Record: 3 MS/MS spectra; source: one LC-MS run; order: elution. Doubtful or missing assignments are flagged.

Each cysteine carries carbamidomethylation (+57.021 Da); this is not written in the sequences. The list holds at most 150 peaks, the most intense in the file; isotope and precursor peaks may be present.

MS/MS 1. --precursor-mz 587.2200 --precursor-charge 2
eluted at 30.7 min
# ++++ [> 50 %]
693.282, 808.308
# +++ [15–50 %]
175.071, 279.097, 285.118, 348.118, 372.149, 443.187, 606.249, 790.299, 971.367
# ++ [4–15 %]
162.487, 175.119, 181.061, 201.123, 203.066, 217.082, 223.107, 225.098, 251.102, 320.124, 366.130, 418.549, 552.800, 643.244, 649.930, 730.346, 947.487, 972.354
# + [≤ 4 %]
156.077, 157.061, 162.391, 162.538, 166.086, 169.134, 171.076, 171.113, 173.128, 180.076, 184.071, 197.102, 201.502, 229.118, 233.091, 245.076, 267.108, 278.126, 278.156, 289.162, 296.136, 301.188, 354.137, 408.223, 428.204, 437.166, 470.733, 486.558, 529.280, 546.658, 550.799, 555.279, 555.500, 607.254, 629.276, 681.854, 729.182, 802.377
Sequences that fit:
1. DSYDSYASHE (prob. 0.99)
Molecular formula: C49H64N12O22
Explained intensity: 74%
Identified fragments: a2 = 175.071 | int(SH-CO) = 197.102 | b2 = 203.066 | int(SY-CO) = 223.107 | int(SH) = 225.098 | int(SY-H2O) = 233.091 | int(SY) = 251.102 | y2-H2O = 267.108 | int(ASH-H2O) = 278.126 | int(YD) = 279.097 | y2 = 285.118 | int(ASH) = 296.136 | b3-H2O = 348.118 | y3-H2O = 354.137 | b3 = 366.130 | y3 = 372.149 | int(DSYA) = 437.166 | y4 = 443.187 | y5 = 606.249 | y5 isotope = 607.254 | y6 = 693.282 | y7-H2O = 790.299 | y7 = 808.308 | y8 = 971.367

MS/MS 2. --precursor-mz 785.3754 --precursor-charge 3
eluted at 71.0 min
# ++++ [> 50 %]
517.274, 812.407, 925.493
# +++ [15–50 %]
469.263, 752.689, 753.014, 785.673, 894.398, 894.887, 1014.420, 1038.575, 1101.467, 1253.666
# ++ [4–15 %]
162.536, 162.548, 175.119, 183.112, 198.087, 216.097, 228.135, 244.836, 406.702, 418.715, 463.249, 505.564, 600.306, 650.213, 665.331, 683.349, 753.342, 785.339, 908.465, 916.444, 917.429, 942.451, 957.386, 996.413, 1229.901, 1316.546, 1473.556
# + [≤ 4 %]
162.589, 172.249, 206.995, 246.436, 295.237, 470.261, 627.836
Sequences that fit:
1. VAAHTANFLLNTSGGTTT(+79.97)PASSR (prob. 0.80)
Identified fragments: y1 = 175.119 | int(NT-H2O) = 198.087 | int(NT) = 216.097 | int(LN) = 228.135 | b8^2+ = 406.702 | b9^2+ = 463.249 | y5 = 517.274 | y6-H3PO4 = 600.306 | b7 = 665.331 | b8 = 812.407 | b9-NH3 = 908.465 | y10-H3PO4 = 916.444 | b9 = 925.493 | y10-H2O = 996.413 | y10 = 1014.420 | b10 = 1038.575 | y11 = 1101.467 | b12 = 1253.666 | y13 = 1316.546

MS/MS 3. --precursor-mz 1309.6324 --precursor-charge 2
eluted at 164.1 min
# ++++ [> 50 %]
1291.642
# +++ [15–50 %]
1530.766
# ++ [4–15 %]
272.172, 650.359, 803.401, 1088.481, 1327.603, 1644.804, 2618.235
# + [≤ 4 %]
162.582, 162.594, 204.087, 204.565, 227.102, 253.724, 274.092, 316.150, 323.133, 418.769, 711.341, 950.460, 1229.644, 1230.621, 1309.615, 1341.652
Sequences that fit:
1. LPS(+79.97)PQNSGLNPAAPPFFPSFAEPR (prob. 0.65)
2. LPSPQNS(+79.97)GLNPAAPPFFPSFAEPR (prob. 0.20)
These differ only in where the modification sits.
Protein: Microtubule-associated protein (LOC113042654, A0A6P6JD67)
Identified fragments under the best match: int(EP) = 227.102 | y2 = 272.172 | y7 = 803.401 | y8 = 950.460 | b10 = 1088.481 | b13-H3PO4 = 1229.644 | y11 = 1291.642 | parent^2+ = 1309.615 | b13 = 1327.603 | y14 = 1530.766 | y15 = 1644.804 | parent = 2618.235

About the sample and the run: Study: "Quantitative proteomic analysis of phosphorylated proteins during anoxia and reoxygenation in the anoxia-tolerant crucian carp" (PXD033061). Source organism: Carassius carassius. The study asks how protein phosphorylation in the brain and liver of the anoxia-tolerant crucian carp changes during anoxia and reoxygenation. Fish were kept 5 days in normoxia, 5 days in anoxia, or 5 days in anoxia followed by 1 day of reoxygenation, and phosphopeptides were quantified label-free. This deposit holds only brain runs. Digest: trypsin. Tandem mass spectra were obtained on Q Exactive.